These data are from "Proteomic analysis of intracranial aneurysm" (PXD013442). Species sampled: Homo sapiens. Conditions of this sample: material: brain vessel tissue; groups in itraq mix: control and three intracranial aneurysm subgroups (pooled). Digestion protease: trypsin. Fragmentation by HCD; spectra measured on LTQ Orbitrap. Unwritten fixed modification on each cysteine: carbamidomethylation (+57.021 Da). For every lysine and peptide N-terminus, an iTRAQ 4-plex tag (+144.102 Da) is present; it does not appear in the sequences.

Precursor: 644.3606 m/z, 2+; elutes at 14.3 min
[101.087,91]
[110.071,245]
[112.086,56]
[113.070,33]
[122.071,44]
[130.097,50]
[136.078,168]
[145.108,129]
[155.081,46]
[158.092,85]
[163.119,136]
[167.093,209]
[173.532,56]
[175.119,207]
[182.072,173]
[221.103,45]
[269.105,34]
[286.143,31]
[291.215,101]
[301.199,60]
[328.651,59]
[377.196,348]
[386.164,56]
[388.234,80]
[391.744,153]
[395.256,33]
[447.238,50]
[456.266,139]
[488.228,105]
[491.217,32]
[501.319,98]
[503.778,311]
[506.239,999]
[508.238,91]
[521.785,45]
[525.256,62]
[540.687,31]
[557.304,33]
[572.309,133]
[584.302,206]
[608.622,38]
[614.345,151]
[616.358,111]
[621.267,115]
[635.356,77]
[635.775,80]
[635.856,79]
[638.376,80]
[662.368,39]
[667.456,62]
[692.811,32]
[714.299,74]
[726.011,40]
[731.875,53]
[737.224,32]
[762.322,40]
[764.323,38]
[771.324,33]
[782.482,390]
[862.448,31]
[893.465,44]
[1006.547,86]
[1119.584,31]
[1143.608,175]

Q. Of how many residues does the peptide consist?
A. 8 amino acid residues.

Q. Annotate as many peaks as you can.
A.
- y1 +R, 175.119
- y3 +MA, 377.196
- y4 +E, 506.239
- y5 +D, 621.267
- y6 +K, 893.465
- y6(2+), 447.238
- y7 +L, 1006.547
- y7(2+), 503.778
- b2 +HL, 395.256
- b3 +K, 667.456
- b4 +D, 782.482
- b4(2+), 391.744
- b5(2+) +E, 456.266
- b6(2+) +M, 521.785
- b7(2+) +A, 557.304
- y1-17, 158.092
- y4-18, 488.228
- precursor-18(2+), 635.356
- precursor-17(2+), 635.856
- KD internal, 388.234
- LKD internal, 501.319
- immonium H, 110.071
- immonium R-17, 112.086
- intact tag, 145.108

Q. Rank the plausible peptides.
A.
#1 HLKDEMAR 99%

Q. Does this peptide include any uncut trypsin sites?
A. 1, namely after K3.

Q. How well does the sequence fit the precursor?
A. Theoretical m/z 644.3577; mass error +4.5 ppm.

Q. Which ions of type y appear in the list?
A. y1, y3, y4, y5, y6 and y7.

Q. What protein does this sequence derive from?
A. Desmin (DES, P17661), residues 376 to 383.